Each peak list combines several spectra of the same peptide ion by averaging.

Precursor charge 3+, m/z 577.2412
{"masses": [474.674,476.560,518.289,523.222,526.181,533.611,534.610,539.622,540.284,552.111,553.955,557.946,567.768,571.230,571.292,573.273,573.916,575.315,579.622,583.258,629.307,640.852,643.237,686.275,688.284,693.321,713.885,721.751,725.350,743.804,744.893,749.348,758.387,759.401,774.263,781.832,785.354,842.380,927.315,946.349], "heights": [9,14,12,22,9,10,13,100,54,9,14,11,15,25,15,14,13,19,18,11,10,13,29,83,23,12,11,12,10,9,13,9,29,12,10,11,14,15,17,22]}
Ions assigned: y4 at 523.222, y5 at 686.275, y6 at 785.354, y7 at 842.380, b6 at 643.237, b7 at 774.263, b9-18 at 927.315, precursor-18(3+) at 571.230
Best candidate: SHAMSEMNGVYC(cam)STR
Confidence: fairly high, 90%
Explained intensity: 28%; Bond coverage: 6 of 14

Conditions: Material from Zea mays was analysed. The fragmentation method was CID.